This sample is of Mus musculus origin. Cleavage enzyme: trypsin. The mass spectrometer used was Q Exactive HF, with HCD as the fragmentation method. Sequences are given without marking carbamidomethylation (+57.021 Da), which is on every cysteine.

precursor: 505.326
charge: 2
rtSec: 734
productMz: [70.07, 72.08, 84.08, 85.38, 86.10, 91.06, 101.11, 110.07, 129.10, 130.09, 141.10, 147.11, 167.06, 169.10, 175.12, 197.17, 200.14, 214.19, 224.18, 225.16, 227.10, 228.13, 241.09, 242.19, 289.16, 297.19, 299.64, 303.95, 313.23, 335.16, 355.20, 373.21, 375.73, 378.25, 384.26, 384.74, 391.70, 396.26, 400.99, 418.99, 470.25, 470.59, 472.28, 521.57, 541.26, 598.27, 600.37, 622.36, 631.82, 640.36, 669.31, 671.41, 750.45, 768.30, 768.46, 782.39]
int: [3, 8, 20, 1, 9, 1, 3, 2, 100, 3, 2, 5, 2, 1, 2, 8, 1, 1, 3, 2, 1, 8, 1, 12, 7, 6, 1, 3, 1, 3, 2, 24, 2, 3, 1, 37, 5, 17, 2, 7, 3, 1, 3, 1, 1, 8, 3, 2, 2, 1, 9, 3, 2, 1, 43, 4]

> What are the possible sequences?
KIPAKVPEK, probability 0.99

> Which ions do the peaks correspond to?
* 147.11 = y1
* 373.21 = y3
* 472.28 = y4
* 600.37 = y5
* 671.41 = y6
* 768.46 = y7
* 384.74 = y7²⁺
* 242.19 = b2
* 129.10 = y1-H2O
* 130.09 = y1-NH3
* 355.20 = y3-H2O
* 750.45 = y7-H2O
* 375.73 = y7-H2O²⁺
* 224.18 = b2-H2O
* 225.16 = b2-NH3
* 101.11 = a1
* 214.19 = a2
* 141.10 = internal-PA-CO
* 169.10 = internal-PA
* 200.14 = internal-AK
* 227.10 = internal-PE
* 297.19 = internal-PAK
* 396.26 = internal-PAKV
* 622.36 = internal-PAKVPE
* 70.07 = P immonium
* 72.08 = V immonium
* 84.08 = K-NH3 immonium
* 86.10 = L/I immonium

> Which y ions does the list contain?
y1, y3, y4, y5, y6 and y7.